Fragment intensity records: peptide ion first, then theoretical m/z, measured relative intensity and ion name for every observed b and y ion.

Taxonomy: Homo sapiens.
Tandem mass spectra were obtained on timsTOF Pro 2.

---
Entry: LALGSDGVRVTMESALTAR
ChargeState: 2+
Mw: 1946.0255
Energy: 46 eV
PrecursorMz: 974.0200
ions:
  460.288: 46  # y4
  531.325: 76  # y5
  614.314: 22  # b7
  618.357: 100  # y6
  878.440: 54  # y8
  979.488: 20  # y9

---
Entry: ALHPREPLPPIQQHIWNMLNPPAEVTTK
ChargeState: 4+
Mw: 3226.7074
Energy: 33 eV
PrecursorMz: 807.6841
ions:
  322.187: 22  # b3
  349.208: 14  # y3
  352.696: 11  # b6++
  373.208: 9  # y7++
  401.222: 15  # b7++
  421.735: 100  # y8++
  448.277: 13  # y4
  457.764: 25  # b8++
  478.756: 22  # y9++
  506.290: 27  # b9++
  554.817: 21  # b10++
  575.341: 11  # b5
  577.319: 39  # y5
  600.818: 15  # y11++
  611.359: 11  # b11++
  648.356: 16  # y6
  704.384: 5  # b6
  739.417: 11  # b13++
  745.409: 50  # y7
  807.421: 13  # y14++
  807.947: 24  # b14++
  842.462: 36  # y8
  864.489: 15  # b15++
  914.521: 18  # b8
  939.980: 9  # y16++
  956.505: 10  # y9
  957.529: 16  # b16++
  1014.550: 13  # b17++
  1069.589: 17  # y10
  1080.070: 22  # b18++
  1109.078: 5  # y19++
  1136.612: 19  # b19++
  1157.604: 11  # y20++
  1193.634: 32  # b20++
  1200.629: 13  # y11
  1221.710: 22  # b11
  1500.752: 5  # y13

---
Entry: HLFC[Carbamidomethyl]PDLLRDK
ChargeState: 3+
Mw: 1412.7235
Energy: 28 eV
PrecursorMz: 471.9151
ions:
  251.150: 86  # b2
  380.222: 13  # y6++
  398.219: 100  # b3
  531.325: 14  # y4
  558.249: 31  # b4
  582.298: 78  # y9++
  759.436: 18  # y6
  770.329: 58  # b6
  856.489: 18  # y7
  996.497: 81  # b8

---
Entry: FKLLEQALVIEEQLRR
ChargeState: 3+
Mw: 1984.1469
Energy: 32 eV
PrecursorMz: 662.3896
ions:
  351.206: 15  # y5++
  389.255: 39  # b3
  415.742: 38  # b7++
  472.270: 52  # y7++
  502.339: 23  # b4
  578.346: 6  # y9++
  578.360: 29  # b10++
  613.864: 17  # y10++
  631.381: 6  # b5
  642.882: 29  # b11++
  677.894: 42  # y11++
  701.405: 38  # y5
  742.415: 19  # y12++
  759.440: 13  # b6
  798.957: 87  # y13++
  827.974: 7  # b14++
  830.448: 6  # y6
  855.499: 100  # y14++
  1042.630: 6  # b9

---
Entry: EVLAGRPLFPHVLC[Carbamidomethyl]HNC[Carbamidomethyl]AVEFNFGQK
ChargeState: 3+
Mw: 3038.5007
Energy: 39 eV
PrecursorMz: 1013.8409
ions:
  332.193: 100  # y3
  342.202: 30  # b3
  795.435: 28  # b14++
  920.986: 12  # b16++
  1028.978: 24  # y17++
  1199.551: 30  # y10
  1217.679: 29  # b11
  1281.131: 24  # b22++
  1429.831: 41  # b13
  1447.205: 24  # b25++

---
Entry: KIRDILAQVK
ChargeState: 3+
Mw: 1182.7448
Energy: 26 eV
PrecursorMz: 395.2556
ions:
  246.181: 34  # y2
  313.703: 36  # b5++
  370.245: 57  # b6++
  398.287: 29  # b3
  445.277: 80  # y4
  513.314: 20  # b4
  528.332: 100  # y9++
  558.361: 14  # y5
  626.398: 31  # b5
  739.482: 30  # b6
  810.520: 17  # b7

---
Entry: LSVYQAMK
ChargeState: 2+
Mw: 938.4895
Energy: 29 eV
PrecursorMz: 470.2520
ions:
  278.153: 41  # y2
  349.190: 100  # y3
  463.255: 20  # b4
  477.249: 23  # y4
  591.314: 34  # b5
  640.312: 81  # y5
  662.351: 22  # b6
  739.381: 67  # y6
  826.413: 81  # y7

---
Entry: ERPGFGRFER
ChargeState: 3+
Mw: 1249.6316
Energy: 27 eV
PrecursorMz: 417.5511
ions:
  286.151: 58  # b2
  304.162: 92  # y2
  332.680: 42  # y5++
  383.204: 36  # b3
  400.712: 34  # b7++
  406.214: 95  # y6++
  434.725: 33  # y7++
  440.225: 34  # b4
  483.251: 100  # y8++
  561.302: 73  # y9++
  587.294: 33  # b5
  1076.527: 17  # b9

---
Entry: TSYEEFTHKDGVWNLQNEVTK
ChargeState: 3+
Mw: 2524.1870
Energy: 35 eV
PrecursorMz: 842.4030
ions:
  248.160: 54  # y2
  347.229: 29  # y3
  352.150: 11  # b3
  359.690: 11  # y6++
  416.232: 100  # y7++
  481.193: 24  # b4
  562.256: 94  # b9++
  566.293: 30  # y9++
  590.314: 53  # y5
  610.235: 69  # b5
  619.770: 79  # b10++
  648.281: 63  # b11++
  697.815: 57  # b12++
  701.852: 51  # y12++
  718.373: 53  # y6
  757.304: 55  # b6
  765.899: 30  # y13++
  790.854: 74  # b13++
  831.457: 29  # y7
  834.429: 52  # y14++
  847.876: 16  # b14++
  858.352: 39  # b7
  884.952: 51  # y15++
  904.418: 44  # b15++
  945.500: 39  # y8
  958.487: 54  # y16++
  995.411: 30  # b8
  1023.008: 54  # y17++
  1087.529: 38  # y18++
  1089.990: 30  # b18++
  1131.579: 12  # y9
  1139.524: 80  # b19++
  1169.061: 82  # y19++
  1190.048: 31  # b20++
  1212.577: 12  # y20++
  1238.532: 37  # b10
  1287.669: 27  # y11
  1402.696: 12  # y12

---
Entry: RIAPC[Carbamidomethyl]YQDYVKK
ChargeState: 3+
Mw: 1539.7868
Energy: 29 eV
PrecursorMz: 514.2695
ions:
  341.230: 40  # b3
  381.192: 43  # b6++
  472.248: 29  # y7++
  600.790: 100  # y9++
  633.800: 26  # b10++

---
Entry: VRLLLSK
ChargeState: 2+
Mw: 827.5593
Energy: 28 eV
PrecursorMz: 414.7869
ions:
  256.177: 28  # b2
  369.261: 42  # b3
  460.313: 22  # y4
  482.345: 100  # b4
  573.397: 18  # y5
  595.429: 37  # b5
  682.461: 21  # b6